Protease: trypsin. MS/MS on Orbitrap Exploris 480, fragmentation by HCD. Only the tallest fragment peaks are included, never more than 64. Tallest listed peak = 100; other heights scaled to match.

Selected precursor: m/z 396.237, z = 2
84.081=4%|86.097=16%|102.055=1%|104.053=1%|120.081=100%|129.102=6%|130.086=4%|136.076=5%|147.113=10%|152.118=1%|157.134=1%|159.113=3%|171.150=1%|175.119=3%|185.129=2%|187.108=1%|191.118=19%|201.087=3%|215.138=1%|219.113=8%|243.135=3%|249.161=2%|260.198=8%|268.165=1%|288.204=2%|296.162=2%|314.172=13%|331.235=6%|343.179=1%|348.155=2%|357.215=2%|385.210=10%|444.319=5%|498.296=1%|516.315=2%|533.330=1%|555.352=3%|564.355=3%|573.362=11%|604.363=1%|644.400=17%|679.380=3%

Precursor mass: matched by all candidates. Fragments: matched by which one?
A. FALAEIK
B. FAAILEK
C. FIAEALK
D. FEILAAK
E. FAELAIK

Candidate E: FAELAIK. Matched b and y fragment ions: 5 for A, 5 for B, 4 for C, 2 for D and 8 for E.

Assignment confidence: almost certain, 99%
Assignments: immonium K-NH3 at 84.081 | immonium L/I at 86.097 | immonium E at 102.055 | immonium F at 120.081 | y1-H2O at 129.102 | y1-NH3 at 130.086 | y1 at 147.113 | int(LA-CO) at 157.134 | int(LA) at 185.129 | a2 at 191.118 | int(AE) at 201.087 | int(EL-CO) at 215.138 | b2 at 219.113 | int(EL) at 243.135 | y2 at 260.198 | int(AEL-H2O) at 296.162 | int(AEL) at 314.172 | y3 at 331.235 | b3 at 348.155 | int(AELA) at 385.210 | y4 at 444.319 | y5-H2O at 555.352 | y5 at 573.362 | y6 at 644.400